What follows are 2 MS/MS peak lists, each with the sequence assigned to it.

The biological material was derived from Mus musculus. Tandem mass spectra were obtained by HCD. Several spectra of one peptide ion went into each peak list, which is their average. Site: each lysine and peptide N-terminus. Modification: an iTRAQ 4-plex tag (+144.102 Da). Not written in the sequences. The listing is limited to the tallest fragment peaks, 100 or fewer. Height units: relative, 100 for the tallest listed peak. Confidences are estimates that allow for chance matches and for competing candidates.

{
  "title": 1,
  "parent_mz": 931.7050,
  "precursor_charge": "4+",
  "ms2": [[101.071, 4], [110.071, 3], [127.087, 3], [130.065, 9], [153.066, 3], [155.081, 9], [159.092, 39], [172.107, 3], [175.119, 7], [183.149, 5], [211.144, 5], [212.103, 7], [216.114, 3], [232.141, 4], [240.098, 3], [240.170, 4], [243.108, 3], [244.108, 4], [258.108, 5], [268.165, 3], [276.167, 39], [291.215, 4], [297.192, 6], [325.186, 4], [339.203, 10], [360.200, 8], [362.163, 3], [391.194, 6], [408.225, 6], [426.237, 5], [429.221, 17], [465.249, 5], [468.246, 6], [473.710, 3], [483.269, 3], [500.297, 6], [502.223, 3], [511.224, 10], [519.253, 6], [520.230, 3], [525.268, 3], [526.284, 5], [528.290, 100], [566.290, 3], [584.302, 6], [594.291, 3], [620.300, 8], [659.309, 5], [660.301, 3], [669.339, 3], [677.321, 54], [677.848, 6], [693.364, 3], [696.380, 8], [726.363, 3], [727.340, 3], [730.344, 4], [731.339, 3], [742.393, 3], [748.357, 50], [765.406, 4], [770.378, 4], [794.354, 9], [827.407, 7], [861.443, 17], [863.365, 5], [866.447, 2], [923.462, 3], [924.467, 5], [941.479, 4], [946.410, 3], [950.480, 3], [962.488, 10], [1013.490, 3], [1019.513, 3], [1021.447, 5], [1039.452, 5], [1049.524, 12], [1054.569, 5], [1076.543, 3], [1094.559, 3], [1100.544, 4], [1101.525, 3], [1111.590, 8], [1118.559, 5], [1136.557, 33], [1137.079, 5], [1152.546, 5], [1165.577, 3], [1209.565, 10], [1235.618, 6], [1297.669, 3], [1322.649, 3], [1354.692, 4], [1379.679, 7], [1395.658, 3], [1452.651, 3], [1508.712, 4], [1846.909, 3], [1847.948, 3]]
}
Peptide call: SQS[Phospho]VPASTGLGWGPGLGTPLQEGSVSSTLAGTQDTR [0.99]
Source protein: Neurobeachin-like protein 2 (Nbeal2, Q6ZQA0)
Assigned peaks: 528.29 is b4-H3PO4; 677.32 is y6; 748.36 is y7; 276.17 is y2; 159.09 is imm(W); 1136.56 is y11; 861.44 is y8; 429.22 is b3-H3PO4; 1049.52 is y10; 339.20 is internal PLQ; 962.49 is y9; 1209.57 is b11; 794.35 is b6; 155.08 is internal GP; 620.30 is y5; 696.38 is b6-H3PO4; 1111.59 is b11-H3PO4; 360.20 is b2; 212.10 is internal GPG; 1379.68 is y14; 175.12 is y1; 468.25 is internal PLQE; 1235.62 is y12; 391.19 is y3; 519.25 is y4; 258.11 is internal QE; 426.24 is internal PGLGT; 659.31 is y6-H2O; 1054.57 is b10-H3PO4; 863.37 is b7-H2O; 183.15 is internal PL-CO; 1152.55 is b10; 1021.45 is b9-H2O; 1039.45 is b9; 211.14 is internal PL; 1118.56 is y11-H2O; 941.48 is b9-H3PO4; 1508.71 is y15; 325.19 is internal GPGL; 1354.69 is b13-H3PO4; 730.34 is y7-H2O; 244.11 is internal GW; 101.07 is imm(Q); 232.14 is b1; 1846.91 is y18; 268.17 is internal VPA; 1452.65 is b13; 1322.65 is y13; 216.11 is internal GW-CO; 240.10 is internal QE-H2O; 1297.67 is b12-H3PO4; 660.30 is y6-NH3; 525.27 is y10++; 502.22 is y4-NH3; 1395.66 is b12; 731.34 is y7-NH3; 127.09 is internal GP-CO

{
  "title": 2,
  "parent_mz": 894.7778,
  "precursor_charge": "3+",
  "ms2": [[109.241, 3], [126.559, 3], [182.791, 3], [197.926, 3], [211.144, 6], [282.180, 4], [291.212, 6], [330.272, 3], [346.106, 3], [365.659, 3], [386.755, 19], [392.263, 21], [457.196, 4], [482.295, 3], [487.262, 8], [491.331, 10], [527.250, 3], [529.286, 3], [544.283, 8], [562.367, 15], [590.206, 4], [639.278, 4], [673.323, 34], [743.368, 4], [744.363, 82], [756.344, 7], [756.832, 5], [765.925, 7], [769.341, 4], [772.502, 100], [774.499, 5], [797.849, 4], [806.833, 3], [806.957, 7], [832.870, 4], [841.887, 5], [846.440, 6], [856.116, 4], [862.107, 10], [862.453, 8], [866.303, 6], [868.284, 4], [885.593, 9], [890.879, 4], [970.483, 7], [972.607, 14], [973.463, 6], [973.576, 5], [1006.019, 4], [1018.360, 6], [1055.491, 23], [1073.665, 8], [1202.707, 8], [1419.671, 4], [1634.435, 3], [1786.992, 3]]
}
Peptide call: DNLGEAPMT[Phospho]PTEETSLPLAVTK [0.95] / DNLGEAPMTPT[Phospho]EETSLPLAVTK [0.05]
Source protein: Neurobeachin-like protein 2 (Nbeal2, Q6ZQA0)
Assigned peaks (best match): 772.50 is y6; 744.36 is b6; 673.32 is b5; 1055.49 is b9-H3PO4; 392.26 is y2; 386.76 is y6++; 562.37 is y4; 491.33 is y3; 862.11 is precursor-H3PO4+++; 885.59 is y7; 544.28 is b4; 862.45 is precursor-H3PO4+++ iso1; 487.26 is b3; 1073.67 is y9; 1202.71 is y10; 291.21 is y1; 211.14 is internal LP; 457.20 is internal PTEE; 282.18 is internal PLA; 482.30 is internal PLAVT